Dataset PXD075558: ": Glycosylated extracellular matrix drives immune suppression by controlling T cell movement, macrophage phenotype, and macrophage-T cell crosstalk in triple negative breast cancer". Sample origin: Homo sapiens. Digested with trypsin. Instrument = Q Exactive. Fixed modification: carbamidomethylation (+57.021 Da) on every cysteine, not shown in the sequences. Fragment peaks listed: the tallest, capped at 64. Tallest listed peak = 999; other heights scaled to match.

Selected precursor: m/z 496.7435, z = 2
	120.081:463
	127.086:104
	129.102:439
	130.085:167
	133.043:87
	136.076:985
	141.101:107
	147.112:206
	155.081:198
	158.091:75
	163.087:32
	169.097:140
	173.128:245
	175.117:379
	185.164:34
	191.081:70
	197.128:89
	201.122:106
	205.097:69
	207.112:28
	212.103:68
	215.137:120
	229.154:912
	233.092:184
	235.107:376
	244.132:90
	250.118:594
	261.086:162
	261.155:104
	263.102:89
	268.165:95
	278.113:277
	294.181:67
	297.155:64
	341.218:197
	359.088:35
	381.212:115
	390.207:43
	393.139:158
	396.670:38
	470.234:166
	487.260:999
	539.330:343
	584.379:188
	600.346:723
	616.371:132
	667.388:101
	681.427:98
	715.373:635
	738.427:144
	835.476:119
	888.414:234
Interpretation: NYDLPTNR
Posterior probability: 0.99
Calculated mass: 991.4723 Da; Precursor error: +0.1 ppm; Bonds covered: 5 of 7; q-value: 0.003; Precursor neutral mass: 991.472 Da; Peptide ends: one end was not made by the enzyme
Ions assigned:
y1 +R: 175.117
y3 +TN: 390.207
y4 +P: 487.260
y4 2+: 244.132
y5 +L: 600.346
y6 +D: 715.373
b2 +NY: 278.113
b3 +D: 393.139
y1-NH3: 158.091
y4-NH3: 470.234
b2-NH3: 261.086
a2: 250.118
immonium Y: 136.076